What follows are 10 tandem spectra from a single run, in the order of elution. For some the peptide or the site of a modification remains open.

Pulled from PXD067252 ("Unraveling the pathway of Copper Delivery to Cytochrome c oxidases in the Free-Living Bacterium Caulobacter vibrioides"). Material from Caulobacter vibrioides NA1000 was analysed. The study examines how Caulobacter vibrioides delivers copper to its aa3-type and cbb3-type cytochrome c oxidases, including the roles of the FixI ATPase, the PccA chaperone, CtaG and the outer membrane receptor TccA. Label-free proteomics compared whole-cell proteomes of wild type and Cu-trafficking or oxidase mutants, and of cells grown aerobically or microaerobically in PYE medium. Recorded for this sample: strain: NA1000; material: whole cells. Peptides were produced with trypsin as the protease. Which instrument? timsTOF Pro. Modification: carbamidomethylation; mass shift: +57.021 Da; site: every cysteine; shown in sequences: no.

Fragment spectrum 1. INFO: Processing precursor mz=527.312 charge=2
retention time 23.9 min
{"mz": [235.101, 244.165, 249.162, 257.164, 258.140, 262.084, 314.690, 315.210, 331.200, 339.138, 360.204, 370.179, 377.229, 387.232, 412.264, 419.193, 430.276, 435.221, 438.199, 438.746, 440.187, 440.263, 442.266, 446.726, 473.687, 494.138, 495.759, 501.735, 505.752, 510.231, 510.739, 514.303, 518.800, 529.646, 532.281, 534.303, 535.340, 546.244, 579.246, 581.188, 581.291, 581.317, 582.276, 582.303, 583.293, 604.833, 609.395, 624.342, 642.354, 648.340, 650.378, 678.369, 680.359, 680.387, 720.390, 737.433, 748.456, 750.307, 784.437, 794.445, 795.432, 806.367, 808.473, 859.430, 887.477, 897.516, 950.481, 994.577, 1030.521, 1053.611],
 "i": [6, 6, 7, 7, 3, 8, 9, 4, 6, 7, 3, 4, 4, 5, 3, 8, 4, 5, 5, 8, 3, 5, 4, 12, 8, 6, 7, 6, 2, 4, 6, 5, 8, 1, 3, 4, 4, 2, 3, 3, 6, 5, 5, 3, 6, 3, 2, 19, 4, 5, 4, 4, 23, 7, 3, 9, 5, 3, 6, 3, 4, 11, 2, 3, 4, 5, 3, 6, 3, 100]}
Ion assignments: 430.28 y4, 642.35 y6, 784.44 y8, 897.52 y9, 412.26 b4, 624.34 b6, 737.43 b7, 808.47 b8, 440.26 b9++, 720.39 b7-NH3, 518.80 precursor-NH3++, 1053.61 precursor
Putative peptide: RLAAPDIAAR - good, 90%
Mods: none | Matched intensity: 35% | Taxon: Caulobacter vibrioides

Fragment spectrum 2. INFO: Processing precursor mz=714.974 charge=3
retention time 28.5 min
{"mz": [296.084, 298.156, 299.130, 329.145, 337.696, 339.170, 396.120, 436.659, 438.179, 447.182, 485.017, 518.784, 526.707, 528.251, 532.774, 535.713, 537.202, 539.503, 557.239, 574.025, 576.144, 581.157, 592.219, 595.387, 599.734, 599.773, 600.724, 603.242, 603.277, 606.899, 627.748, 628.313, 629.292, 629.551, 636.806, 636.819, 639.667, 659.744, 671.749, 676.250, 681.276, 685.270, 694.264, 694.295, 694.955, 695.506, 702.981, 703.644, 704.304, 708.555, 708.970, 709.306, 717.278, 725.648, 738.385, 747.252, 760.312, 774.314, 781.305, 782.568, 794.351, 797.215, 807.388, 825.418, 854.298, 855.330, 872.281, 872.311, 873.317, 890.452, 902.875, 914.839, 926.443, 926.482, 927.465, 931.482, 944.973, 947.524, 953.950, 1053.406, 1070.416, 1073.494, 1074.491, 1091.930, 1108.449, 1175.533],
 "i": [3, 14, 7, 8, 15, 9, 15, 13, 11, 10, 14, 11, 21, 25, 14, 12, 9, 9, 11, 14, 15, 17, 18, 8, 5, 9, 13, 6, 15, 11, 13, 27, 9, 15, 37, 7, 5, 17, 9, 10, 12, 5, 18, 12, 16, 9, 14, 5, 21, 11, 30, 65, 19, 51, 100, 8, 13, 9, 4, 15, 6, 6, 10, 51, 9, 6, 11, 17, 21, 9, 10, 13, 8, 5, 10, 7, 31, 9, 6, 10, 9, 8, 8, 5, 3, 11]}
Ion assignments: 528.25 y4, 738.39 y6, 825.42 y7, 926.48 y8, 1073.49 y9, 872.31 b8, 436.66 b8++, 1070.42 b10, 535.71 b10++, 659.74 b12++, 854.30 b8-H2O, 1053.41 b10-NH3, 526.71 b10-H2O++, 600.72 b11-NH3++, 694.26 b13-H2O++, 708.97 precursor-H2O+++, 709.31 precursor-NH3+++, 1074.49 y9 M+1
Putative peptide: FGHNEGDDPTM[Oxidation]TSPLM[Oxidation]YAK - good, 90%
Mods: oxidation on M11 and oxidation on M16 | Matched intensity: 35% | Taxon: Caulobacter vibrioides

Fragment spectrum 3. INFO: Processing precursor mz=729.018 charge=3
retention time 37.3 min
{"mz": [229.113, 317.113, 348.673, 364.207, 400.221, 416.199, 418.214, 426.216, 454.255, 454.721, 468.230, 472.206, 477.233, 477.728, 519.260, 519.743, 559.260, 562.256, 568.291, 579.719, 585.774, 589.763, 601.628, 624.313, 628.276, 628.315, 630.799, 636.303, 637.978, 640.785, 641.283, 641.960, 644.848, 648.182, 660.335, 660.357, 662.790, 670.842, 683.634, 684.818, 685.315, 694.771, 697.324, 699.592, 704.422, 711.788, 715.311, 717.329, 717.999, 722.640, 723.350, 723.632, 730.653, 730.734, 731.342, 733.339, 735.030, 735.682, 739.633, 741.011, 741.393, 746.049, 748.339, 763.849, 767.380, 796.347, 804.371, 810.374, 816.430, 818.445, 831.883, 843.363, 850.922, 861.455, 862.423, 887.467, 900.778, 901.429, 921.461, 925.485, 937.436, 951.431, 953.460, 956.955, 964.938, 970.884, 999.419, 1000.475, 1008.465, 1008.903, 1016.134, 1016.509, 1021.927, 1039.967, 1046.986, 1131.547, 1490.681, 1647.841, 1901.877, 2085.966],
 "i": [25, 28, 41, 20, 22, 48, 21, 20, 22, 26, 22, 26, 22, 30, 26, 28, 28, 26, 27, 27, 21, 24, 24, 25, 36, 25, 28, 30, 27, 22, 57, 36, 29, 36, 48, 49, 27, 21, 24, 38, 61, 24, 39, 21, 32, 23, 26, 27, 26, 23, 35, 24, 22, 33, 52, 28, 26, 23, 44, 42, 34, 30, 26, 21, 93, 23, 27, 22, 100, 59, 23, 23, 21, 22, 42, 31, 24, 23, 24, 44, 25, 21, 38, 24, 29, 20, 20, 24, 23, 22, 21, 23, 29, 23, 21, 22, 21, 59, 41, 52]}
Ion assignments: 418.21 y3, 660.36 y5, 816.43 y7, 887.47 y8, 1016.51 y9, 1131.55 y10, 568.29 b5, 348.67 b6++, 767.38 b7, 953.46 b8, 477.23 b8++, 685.32 b12++, 741.39 y6-H2O, 364.21 b3-H2O, 468.23 b8-H2O++, 640.79 b11-H2O++, 641.28 b11-NH3++, 723.35 precursor-NH3+++
Putative peptide: QRPADQAWTDEAGVELGWR - firm, 99%
Mods: none | Matched intensity: 23% | Taxon: Caulobacter vibrioides

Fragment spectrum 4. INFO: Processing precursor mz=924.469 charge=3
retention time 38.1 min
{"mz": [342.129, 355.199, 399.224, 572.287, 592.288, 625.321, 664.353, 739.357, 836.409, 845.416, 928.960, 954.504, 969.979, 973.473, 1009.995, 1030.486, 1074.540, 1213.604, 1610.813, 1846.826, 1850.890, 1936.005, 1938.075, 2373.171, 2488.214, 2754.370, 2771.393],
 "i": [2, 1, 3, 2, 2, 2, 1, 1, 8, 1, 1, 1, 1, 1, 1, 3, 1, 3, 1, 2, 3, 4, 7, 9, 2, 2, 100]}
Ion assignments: 592.29 y6, 739.36 y7, 836.41 y8, 973.47 y9, 1030.49 y10, 572.29 y11++, 664.35 y13++, 1010.00 y20++, 2373.17 y23, 2488.21 y24, 399.22 b4, 625.32 b6, 1936.01 b19, 1610.81 b16-H2O, 2771.39 precursor, 342.13 internal DPE, 355.20 internal PEK
Putative peptide: LGIDPEKYNVNGGSIAIGHPFGMTGAR - good, 90%
Mods: none | Matched intensity: 87% | Taxon: Caulobacter vibrioides

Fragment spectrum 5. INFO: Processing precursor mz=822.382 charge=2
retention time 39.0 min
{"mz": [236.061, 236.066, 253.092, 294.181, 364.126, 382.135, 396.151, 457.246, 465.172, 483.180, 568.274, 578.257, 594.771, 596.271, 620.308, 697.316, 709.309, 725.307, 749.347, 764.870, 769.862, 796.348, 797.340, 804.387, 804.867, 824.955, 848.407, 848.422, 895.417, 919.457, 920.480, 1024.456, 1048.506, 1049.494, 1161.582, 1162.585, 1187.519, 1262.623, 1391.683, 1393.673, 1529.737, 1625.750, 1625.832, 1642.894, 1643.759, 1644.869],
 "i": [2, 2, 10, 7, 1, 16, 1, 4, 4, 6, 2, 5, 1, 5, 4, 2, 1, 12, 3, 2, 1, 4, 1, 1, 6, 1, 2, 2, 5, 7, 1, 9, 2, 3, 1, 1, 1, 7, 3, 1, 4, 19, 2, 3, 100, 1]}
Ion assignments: 294.18 y2, 457.25 y3, 620.31 y4, 749.35 y5, 848.42 y6, 919.46 y7, 1048.51 y8, 1161.58 y9, 1262.62 y10, 1391.68 y11, 764.87 y12++, 253.09 b2, 382.14 b3, 483.18 b4, 596.27 b5, 725.31 b6, 796.35 b7, 895.42 b8, 1024.46 b9, 1187.52 b10, 364.13 b3-H2O, 465.17 b4-H2O, 578.26 b5-H2O, 568.27 a5, 697.32 a6, 1643.76 precursor, 1162.59 y9 M+1
Putative peptide: DHETLEAVEYYFK - firm, 99%
Mods: none | Matched intensity: 80% | Taxon: Caulobacter vibrioides

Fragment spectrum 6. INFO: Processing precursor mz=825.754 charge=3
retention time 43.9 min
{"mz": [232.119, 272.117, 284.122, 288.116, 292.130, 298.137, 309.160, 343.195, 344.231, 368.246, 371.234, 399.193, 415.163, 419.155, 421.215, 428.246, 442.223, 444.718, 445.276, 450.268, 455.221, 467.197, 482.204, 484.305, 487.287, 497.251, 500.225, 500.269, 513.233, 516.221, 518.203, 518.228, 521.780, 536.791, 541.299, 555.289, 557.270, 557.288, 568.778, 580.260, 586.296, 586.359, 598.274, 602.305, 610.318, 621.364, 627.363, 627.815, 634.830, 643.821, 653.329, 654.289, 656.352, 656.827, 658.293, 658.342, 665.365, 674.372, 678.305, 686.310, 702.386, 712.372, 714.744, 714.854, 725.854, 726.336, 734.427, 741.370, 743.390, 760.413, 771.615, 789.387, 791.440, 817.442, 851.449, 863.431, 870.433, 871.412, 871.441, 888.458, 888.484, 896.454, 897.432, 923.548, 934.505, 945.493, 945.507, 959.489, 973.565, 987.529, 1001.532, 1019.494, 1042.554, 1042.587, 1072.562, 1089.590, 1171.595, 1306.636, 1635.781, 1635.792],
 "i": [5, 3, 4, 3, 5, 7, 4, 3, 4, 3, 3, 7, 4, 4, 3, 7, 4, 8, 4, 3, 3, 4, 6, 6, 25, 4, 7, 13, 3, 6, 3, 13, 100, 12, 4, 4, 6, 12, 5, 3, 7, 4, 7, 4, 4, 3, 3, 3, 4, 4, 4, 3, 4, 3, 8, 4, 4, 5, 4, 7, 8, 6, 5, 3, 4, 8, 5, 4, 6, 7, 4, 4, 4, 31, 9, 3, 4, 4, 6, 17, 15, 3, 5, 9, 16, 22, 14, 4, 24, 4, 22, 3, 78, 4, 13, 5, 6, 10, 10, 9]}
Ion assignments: 445.28 y4, 760.41 y7, 817.44 y8, 888.48 y9, 945.51 y10, 1042.55 y11, 521.78 y11++, 1171.60 y12, 586.30 y12++, 518.23 b5, 888.46 b9, 1001.53 b10, 1072.56 b11, 428.25 y4-NH3, 743.39 y7-NH3, 871.44 y9-NH3, 627.82 y13-H2O++, 712.37 b7-H2O, 870.43 b9-H2O, 284.12 internal EPG, 288.12 internal TGE, 343.20 internal SAIA
Putative peptide: MVTGELVSAIAMTEPGAGSDLQGIK - good, 90%
Mods: none | Matched intensity: 44% | Taxon: Caulobacter vibrioides

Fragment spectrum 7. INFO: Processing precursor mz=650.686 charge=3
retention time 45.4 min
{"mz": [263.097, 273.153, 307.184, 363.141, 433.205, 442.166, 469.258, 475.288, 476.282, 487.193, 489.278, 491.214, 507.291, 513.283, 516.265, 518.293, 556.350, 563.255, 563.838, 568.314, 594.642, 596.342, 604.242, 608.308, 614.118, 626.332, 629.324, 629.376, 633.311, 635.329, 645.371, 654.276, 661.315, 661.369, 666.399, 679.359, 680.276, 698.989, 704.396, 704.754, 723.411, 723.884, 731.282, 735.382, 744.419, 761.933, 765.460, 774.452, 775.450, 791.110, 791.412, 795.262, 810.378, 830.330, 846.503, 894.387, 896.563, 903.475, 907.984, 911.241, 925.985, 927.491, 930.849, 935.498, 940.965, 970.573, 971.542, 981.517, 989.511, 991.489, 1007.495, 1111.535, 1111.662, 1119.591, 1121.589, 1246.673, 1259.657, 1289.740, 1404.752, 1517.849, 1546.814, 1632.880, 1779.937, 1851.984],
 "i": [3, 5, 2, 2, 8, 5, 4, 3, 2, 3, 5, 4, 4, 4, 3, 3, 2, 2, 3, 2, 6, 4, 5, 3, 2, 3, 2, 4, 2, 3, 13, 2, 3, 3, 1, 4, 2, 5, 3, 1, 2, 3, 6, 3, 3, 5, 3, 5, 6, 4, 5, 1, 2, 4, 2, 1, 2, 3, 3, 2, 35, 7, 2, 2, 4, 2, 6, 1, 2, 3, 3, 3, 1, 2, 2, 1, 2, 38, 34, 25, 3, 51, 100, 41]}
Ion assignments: 475.29 y5, 661.37 y6, 774.45 y7, 970.57 y9, 563.84 y10++, 1289.74 y11, 645.37 y11++, 1404.75 y12, 1517.85 y13, 1632.88 y14, 1779.94 y15, 925.99 y16++, 433.21 b4, 661.32 b6, 491.21 internal FDID, 666.40 internal PVLWGL
Putative peptide: VAFDIDYRPVLWGLTGK - firm, 99%
Mods: none | Matched intensity: 57% | Taxon: Caulobacter vibrioides

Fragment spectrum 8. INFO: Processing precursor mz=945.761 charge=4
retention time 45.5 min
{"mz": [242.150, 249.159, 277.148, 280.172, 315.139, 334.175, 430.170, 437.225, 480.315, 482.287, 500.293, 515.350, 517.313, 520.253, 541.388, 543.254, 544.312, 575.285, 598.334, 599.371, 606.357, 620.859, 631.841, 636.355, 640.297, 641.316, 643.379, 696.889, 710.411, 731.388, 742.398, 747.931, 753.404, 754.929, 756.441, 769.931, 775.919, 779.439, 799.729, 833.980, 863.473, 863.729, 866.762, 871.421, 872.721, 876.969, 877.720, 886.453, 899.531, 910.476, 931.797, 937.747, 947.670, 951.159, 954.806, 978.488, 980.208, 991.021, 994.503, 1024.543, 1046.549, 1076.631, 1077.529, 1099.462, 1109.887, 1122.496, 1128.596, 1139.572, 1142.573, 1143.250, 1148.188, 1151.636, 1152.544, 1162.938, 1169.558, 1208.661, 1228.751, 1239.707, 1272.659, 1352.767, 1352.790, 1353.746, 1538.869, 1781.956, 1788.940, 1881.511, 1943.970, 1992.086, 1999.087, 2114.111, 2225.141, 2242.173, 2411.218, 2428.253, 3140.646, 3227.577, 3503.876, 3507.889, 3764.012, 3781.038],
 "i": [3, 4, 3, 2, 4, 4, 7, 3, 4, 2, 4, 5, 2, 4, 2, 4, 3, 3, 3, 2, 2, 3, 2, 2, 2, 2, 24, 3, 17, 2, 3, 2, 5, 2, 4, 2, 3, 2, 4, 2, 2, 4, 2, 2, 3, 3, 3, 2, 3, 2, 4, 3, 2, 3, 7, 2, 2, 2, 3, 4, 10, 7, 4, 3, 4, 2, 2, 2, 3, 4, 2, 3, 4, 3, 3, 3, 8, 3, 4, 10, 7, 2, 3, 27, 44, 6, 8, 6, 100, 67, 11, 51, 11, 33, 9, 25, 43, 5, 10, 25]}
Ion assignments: 515.35 y5, 1788.94 y17, 1999.09 y19, 2114.11 y20, 2242.17 y21, 2428.25 y22, 1046.55 y28+++, 3503.88 y32, 334.18 b3, 544.31 b5, 643.38 b6, 1239.71 b11, 1352.79 b12, 1538.87 b13, 769.93 b13++, 833.98 b14++, 1781.96 b15, 1992.09 b17, 886.45 y17-NH3++, 2225.14 y21-NH3, 2411.22 y22-NH3, 249.16 a2, 430.17 internal WQD, 520.25 internal PAVDH, 543.25 internal IWQD, 710.41 internal PKEELI
Putative peptide: YLGPLVPKEELIWQDPIPAVDHPLADDKDIAALK - good, 90%
Mods: none | Matched intensity: 63% | Taxon: Caulobacter vibrioides

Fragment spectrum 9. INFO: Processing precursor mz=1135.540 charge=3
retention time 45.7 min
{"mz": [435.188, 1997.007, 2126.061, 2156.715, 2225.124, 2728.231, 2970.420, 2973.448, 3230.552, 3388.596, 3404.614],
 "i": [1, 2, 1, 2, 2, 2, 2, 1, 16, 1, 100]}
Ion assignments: 1997.01 y19, 2126.06 y20, 2225.12 y21, 2970.42 y28, 3230.55 y30, 435.19 b4, 3404.61 precursor
Putative peptide: SSPYPSDMALMVEAPIFHVNGDDPEAVVFAAK - tentative, 60%

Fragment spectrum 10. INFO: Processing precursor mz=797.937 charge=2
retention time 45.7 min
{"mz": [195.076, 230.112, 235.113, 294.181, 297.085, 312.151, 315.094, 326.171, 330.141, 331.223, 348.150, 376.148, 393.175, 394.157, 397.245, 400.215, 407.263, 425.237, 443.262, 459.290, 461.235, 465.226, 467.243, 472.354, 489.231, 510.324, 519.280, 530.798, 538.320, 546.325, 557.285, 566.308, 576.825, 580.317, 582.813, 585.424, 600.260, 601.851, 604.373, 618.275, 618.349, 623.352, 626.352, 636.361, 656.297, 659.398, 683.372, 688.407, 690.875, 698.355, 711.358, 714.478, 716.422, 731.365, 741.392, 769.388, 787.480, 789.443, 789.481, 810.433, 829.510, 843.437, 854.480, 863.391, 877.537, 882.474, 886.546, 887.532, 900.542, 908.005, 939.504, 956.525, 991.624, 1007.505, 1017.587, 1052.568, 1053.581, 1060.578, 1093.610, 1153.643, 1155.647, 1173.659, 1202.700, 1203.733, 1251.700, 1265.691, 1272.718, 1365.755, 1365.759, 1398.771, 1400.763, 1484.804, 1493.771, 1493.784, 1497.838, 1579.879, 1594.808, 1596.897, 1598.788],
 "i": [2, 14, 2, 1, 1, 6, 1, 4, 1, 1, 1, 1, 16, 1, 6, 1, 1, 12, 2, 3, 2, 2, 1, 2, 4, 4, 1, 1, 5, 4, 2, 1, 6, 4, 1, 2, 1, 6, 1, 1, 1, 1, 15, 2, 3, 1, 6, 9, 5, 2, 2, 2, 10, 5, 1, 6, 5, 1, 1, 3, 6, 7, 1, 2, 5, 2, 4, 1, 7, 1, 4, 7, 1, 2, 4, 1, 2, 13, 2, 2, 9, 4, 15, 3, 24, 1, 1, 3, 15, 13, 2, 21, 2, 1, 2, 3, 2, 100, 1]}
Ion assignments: 472.35 y4, 585.42 y5, 714.48 y6, 877.54 y7, 1202.70 y10, 601.85 y10++, 1365.76 y11, 230.11 b2, 393.18 b3, 376.15 b3-NH3, 863.39 b7-H2O
Putative peptide: TQYPDLYELLLVK - firm, 99%
Mods: none | Matched intensity: 16% | Taxon: Caulobacter vibrioides